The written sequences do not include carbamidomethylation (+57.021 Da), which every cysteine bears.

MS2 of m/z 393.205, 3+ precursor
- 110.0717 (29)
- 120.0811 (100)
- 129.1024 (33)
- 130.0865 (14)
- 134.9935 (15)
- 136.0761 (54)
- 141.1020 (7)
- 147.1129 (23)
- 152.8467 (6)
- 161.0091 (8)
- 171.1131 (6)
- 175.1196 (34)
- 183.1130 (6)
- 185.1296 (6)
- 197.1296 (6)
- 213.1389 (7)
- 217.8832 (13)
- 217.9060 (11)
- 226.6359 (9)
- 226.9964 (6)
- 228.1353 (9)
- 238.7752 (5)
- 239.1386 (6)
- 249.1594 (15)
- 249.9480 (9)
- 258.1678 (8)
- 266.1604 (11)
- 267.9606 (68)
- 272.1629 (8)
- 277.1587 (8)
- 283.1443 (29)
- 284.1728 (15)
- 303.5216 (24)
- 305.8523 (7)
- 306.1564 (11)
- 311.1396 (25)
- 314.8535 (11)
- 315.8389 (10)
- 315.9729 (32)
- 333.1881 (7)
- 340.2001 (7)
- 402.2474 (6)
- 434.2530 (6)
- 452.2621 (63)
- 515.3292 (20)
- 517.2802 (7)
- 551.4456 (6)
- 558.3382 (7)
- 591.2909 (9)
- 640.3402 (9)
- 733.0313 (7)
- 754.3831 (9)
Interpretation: FYLNSTPAHK
Estimated confidence: 0.99
Modifications: none | Calculated monoisotopic mass: 1176.5928 Da | Cleavages seen: 7 of 9 | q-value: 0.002 | Precursor neutral mass: 1176.593 Da | Residues the ladder does not order: F1-Y2, P7-A8
Fragment annotation:
| m/z | ion |
|---|---|
| 147.11 | y1 |
| 284.17 | y2 |
| 452.26 | y4 |
| 226.64 | y4 2+ |
| 277.16 | y5 2+ |
| 640.34 | y6 |
| 754.38 | y7 |
| 311.14 | b2 |
| 129.10 | y1-H2O |
| 130.09 | y1-NH3 |
| 266.16 | y2-H2O |
| 434.25 | y4-H2O |
| 283.14 | a2 |
| 228.14 | LN internal |
| 306.16 | PAH internal |
| 110.07 | imm(H) |
| 120.08 | imm(F) |
| 136.08 | imm(Y) |

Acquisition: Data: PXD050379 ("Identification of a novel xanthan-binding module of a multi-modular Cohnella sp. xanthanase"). Sample from Cohnella sp. Sample details: strain: 56 VKM B-36720; genome: JAZDQE000000000; material: culture supernatant (secretome); extract: in-gel tryptic digest. Protease used: trypsin. The mass spectrometer used was Q Exactive HF, with HCD as the fragmentation method.